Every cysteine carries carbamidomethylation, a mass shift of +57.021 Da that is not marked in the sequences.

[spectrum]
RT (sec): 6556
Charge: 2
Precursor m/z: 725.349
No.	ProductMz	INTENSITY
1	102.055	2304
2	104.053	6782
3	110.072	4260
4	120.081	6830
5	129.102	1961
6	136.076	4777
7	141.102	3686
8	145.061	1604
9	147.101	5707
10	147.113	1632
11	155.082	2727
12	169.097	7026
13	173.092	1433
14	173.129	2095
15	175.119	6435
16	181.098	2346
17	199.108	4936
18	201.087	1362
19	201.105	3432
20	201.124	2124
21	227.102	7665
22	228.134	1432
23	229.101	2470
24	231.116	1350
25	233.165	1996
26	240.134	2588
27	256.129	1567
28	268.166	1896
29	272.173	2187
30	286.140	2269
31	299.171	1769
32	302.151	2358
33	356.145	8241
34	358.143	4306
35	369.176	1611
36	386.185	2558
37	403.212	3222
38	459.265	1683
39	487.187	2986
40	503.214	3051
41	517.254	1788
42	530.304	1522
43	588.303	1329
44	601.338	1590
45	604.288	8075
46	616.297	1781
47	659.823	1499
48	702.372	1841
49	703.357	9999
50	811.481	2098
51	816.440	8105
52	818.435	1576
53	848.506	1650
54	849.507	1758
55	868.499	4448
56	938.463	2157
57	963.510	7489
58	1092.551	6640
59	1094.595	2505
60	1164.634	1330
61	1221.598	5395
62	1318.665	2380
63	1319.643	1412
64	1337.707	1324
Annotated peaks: {"175.119": "y1", "403.212": "y3", "517.254": "y4", "604.288": "y5", "703.357": "y6", "816.440": "y7", "963.510": "y8", "1092.551": "y9", "1221.598": "y10", "659.823": "y11++", "229.101": "b2", "358.143": "b3", "487.187": "b4", "386.185": "y3-NH3", "201.105": "a2", "199.108": "int(PE-CO)", "227.102": "int(PE)", "356.145": "int(PEE)", "503.214": "int(PEEF)", "616.297": "int(PEEFL)", "102.055": "immonium E", "104.053": "immonium M", "120.081": "immonium F"}
Top hit: MPEEFLVSNPMR
Certainty: 0.99
Modifications: none; Elemental formula: C63H100N16O19S2; Theoretical neutral mass: 1448.6792 Da; Share of listed intensity explained: 55%; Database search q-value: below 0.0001; Protein: Uncharacterized protein (CHLRE_17g714400v5, A0A2K3CPV3); Organism: Chlamydomonas reinhardtii; Neutral mass: 1448.683 Da; Residues the ladder does not order: P10-M11

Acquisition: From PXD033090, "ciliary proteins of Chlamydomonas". Derived from Chlamydomonas reinhardtii. Conditions of this sample: strain: 21gr (CC-1690, mt+); genotype: wild type; material: cilia. Digest: trypsin. Instrument = Q Exactive HF; fragmentation = HCD.